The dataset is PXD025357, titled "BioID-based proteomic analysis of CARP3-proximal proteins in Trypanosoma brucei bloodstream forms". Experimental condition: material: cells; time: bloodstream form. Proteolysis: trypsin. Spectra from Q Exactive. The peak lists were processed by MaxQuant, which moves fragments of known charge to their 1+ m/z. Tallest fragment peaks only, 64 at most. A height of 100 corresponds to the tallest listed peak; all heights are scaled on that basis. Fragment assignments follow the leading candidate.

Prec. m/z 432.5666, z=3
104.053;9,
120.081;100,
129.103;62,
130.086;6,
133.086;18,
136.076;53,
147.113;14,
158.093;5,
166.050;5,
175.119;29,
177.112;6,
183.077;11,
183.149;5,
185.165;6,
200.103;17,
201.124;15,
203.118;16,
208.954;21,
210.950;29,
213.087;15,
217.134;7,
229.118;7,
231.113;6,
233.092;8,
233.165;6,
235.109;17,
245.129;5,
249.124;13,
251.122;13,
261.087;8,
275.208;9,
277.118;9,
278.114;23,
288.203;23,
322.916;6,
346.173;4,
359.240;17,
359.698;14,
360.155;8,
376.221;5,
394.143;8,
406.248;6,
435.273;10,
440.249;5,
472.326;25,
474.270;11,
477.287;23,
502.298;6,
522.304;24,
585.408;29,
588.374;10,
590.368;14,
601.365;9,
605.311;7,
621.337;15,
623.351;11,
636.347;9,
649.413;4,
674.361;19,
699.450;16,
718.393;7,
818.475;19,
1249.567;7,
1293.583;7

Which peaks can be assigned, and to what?
147.113 y1 +K | 275.208 y2 +K | 406.248 y3 +M | 477.287 y4 +A | 590.368 y5 +I | 818.475 y7 +DI | 200.103 b2 +AQ | 129.103 y1-18 | 130.086 y1-17 | 183.077 b2-17 | 394.143 internal FMD | 104.053 imm M | 120.081 imm F

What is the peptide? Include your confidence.
AQFMDIIAMKK
Conf.: 99%

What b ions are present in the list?
b2.

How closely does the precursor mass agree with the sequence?
The computed m/z is 432.5665; the error is therefore +0.2 ppm.

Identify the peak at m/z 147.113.
The identity of the m/z 147.113 peak is y1: the last residue (K), charge 1+.

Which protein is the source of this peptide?
73 kDa paraflagellar rod protein (PFRC, Q26789), residues 101 to 111.